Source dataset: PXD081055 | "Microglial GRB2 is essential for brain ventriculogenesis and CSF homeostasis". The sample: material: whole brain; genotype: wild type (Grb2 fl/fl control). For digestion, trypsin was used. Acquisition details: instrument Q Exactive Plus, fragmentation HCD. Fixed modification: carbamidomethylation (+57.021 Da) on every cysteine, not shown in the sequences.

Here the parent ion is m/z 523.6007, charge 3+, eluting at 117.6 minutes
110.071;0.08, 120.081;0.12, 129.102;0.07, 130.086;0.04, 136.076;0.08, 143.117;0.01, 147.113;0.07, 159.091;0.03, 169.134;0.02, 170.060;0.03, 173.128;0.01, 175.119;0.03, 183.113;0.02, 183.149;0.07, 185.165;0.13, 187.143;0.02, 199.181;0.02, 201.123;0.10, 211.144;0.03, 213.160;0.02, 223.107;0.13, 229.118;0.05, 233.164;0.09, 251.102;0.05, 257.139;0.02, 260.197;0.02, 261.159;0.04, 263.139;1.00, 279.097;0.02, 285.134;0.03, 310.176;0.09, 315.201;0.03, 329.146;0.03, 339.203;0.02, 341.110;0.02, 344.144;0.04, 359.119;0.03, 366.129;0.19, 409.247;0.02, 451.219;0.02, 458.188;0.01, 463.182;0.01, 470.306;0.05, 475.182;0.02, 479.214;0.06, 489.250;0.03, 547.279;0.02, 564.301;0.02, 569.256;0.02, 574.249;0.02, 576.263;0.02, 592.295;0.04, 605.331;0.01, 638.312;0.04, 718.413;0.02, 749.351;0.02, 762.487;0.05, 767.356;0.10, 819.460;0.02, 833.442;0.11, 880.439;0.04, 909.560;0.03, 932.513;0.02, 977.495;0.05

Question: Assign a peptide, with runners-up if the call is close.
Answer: SYDLLPIENDVYK
Confidence: firm

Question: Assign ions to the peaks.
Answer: 147.113 [y1] | 310.176 [y2] | 409.247 [y3] | 638.312 [y5] | 767.356 [y6] | 880.439 [y7] | 977.495 [y8] | 489.250 [y8++] | 251.102 [b2] | 366.129 [b3] | 479.214 [b4] | 592.295 [b5] | 129.102 [y1-H2O] | 130.086 [y1-NH3] | 749.351 [y6-H2O] | 223.107 [a2] | 451.219 [a4] | 564.301 [a5] | 329.146 [internal-NDV] | 341.110 [internal-END-H2O] | 359.119 [internal-END] | 458.188 [internal-ENDV] | 569.256 [internal-PIEND] | 136.076 [imm. Y]

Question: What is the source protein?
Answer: Syntaxin-binding protein 1 (Stxbp1, O08599), residues 253 to 265.